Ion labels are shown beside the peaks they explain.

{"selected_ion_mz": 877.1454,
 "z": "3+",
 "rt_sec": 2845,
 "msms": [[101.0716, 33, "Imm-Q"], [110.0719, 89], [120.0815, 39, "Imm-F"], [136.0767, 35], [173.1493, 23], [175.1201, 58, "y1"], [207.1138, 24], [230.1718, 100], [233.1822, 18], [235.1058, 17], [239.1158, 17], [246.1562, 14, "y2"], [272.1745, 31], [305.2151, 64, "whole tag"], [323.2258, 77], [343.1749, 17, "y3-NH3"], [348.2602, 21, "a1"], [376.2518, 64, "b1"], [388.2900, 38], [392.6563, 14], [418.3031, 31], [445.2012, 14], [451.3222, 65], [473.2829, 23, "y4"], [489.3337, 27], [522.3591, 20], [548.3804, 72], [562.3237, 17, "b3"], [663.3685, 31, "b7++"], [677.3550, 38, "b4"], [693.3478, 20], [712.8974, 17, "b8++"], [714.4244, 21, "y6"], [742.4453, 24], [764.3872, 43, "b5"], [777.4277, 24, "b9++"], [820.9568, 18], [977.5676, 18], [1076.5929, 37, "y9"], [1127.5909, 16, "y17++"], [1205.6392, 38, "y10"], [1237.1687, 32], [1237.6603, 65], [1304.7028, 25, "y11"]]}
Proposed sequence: (tmtpro)-AADDSK(tmtpro)EVESFQQLLNAR (0.99)
PTMs: a TMTpro tag on the N-terminus and a TMTpro tag on K6; Formula: C101[13C]14H187N27[15N]4O38; Theoretical neutral mass: 2628.4004 Da; Intensity explained: 42%; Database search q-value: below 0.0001; Source protein: Vacuolar protein sorting-associated protein 52 homolog (Vps52, Q8C754); Location: 579-596; Organism: Mus musculus; Measured neutral mass: 2628.414 Da

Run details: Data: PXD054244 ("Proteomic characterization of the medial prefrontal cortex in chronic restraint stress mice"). Source species: Mus musculus. Proteolytic enzyme: trypsin. What were the spectra measured on? Orbitrap Fusion Lumos.